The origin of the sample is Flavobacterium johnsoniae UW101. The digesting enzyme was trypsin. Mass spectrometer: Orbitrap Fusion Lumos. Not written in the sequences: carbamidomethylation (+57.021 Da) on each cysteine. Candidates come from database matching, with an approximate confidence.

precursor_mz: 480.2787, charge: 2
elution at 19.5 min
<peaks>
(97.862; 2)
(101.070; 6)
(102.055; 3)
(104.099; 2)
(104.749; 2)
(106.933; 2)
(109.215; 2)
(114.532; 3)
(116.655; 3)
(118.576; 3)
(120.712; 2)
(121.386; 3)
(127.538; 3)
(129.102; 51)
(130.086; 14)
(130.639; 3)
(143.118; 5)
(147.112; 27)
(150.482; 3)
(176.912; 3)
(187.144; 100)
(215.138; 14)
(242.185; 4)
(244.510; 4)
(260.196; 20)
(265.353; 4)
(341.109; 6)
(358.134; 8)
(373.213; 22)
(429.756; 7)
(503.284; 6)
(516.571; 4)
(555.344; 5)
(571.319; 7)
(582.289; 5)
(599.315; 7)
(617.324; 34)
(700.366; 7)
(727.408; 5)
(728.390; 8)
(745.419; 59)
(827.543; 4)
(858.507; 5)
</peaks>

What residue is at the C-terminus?
It is lysine (K).

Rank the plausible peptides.
TLKNNELK
How sure: confident, 99%

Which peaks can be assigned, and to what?
102.055: imm(E)
129.102: y1-H2O
130.086: y1-NH3
147.112: y1
187.144: a2
215.138: b2
242.185: y2-H2O
260.196: y2
358.134: internal NNE
373.213: y6^2
429.756: y7^2
503.284: y4
571.319: b5
599.315: y5-H2O
617.324: y5
700.366: b6
727.408: y6-H2O
728.390: y6-NH3
745.419: y6
858.507: y7

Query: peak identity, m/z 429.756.
The identity of the m/z 429.756 peak is y7^2: the last 7 residues (LKNNELK), charge 2+.